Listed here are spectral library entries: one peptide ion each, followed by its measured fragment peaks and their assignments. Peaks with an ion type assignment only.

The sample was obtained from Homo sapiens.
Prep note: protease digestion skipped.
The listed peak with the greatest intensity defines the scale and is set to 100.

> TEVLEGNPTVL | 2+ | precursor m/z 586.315
132.1017	24	y1
171.1132	14	PT-CO internal
173.1288	10	TV-CO internal
181.0968	33	PT-H2O internal
199.1071	8	PT internal
201.1236	16	TV internal
203.1025	24	a2
213.1595	7	y2-H2O
231.0977	100	b2
231.1697	30	y2
243.1332	8	LE internal
330.1668	41	b3
414.2002	8	LEGN internal
429.2717	15	y4
443.2495	18	b4
572.2932	17	b5
726.3320	32	b7-NH3
743.3564	41	b7
923.4537	49	b9-H2O
Conf.: 99%

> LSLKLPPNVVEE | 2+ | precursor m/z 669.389
173.1287	6	a2
201.1236	16	b2
259.0925	59	y2-H2O
277.1041	12	y2
375.2477	7	b7++
408.2239	10	PPNV internal
432.2734	15	b8++
442.3029	14	b4
481.8062	16	b9++
507.2934	20	PPNVV internal
555.3868	34	b5
783.3899	28	y7
863.5382	100	b8
962.5981	70	b9
1061.6665	14	b10
Conf.: 99%

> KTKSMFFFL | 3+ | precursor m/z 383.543
132.1018	52	y1
362.1967	9	b6++
435.7288	5	b7++
576.3135	7	b5
695.3937	22	a6
705.3807	6	b6-H2O
723.3873	45	b6
842.4615	100	a7
852.4446	11	b7-H2O
870.4544	57	b7
Conf.: 98%

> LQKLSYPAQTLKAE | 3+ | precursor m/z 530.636
136.0757	59	Imm-Y
141.1022	11	PA-CO internal
148.0604	8	y1
169.0970	10	PA internal
201.1242	10	LS internal
219.0980	10	y2
225.1235	10	b2-NH3
242.1502	26	b2
242.1861	17	KL internal
297.1560	14	PAQ internal
343.1985	9	QTL internal
343.2360	10	TLK internal
347.1920	49	y3
353.2196	16	b3-NH3
398.2019	11	PAQT internal
420.7295	12	y8-NH3++
460.2772	19	y4
483.3344	9	b4
492.2838	9	KLSY internal
561.3266	49	y5
671.3719	43	y6-H2O
672.3605	44	y6-NH3
674.8726	10	y12++
689.3845	50	y6
715.4127	19	b6-H2O
716.3975	28	b6-NH3
733.4220	32	b6
760.4225	38	y7
857.4756	100	y8
Conf.: 99%

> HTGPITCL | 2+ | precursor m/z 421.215
132.1019	100	y1
235.1110	77	y2
239.1137	50	b2
295.1580	39	b6-H2O++
296.1351	28	b3
346.6598	12	b7-H2O++
393.1888	24	b4
478.2754	18	a5
488.2600	22	b5-H2O
506.2703	85	b5
589.3073	98	b6-H2O
607.3174	32	b6
692.3190	35	b7-H2O
Conf.: 99%